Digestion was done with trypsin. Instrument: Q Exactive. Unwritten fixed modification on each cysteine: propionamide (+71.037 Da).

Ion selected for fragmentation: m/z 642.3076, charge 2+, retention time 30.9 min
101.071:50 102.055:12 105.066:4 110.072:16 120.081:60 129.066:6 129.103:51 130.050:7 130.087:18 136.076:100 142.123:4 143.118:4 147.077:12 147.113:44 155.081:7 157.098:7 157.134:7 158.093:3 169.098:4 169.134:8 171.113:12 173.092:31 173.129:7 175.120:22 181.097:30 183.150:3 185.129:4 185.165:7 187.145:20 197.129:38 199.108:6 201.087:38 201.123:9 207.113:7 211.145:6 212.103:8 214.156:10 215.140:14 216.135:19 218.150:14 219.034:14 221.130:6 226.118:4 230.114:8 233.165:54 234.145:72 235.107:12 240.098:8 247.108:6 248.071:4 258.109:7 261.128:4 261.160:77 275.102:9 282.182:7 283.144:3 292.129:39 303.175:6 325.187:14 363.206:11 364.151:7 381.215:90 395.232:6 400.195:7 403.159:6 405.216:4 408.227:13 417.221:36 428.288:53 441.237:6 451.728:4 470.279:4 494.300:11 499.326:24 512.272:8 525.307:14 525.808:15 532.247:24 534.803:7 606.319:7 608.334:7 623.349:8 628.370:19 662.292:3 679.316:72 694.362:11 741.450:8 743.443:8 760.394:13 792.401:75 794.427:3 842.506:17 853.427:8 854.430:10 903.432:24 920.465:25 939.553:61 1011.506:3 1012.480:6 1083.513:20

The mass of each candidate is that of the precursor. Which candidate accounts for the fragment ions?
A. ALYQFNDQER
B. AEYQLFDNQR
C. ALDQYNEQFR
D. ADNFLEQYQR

Candidate B.

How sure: confident, 99%
Matched peaks: y1 175.120, y2 303.175, y3 417.221, y4 532.247, y5 679.316, y6 792.401, y7 920.465, y8 1083.513, b2 201.087, b3 364.151, y1-NH3 158.093, y3-NH3 400.195, y5-NH3 662.292, y7-NH3 903.432, y7-H2O++ 451.728, a2 173.092, int(YQL) 405.216, Imm-Q 101.071, Imm-E 102.055, Imm-F 120.081, Imm-Y 136.076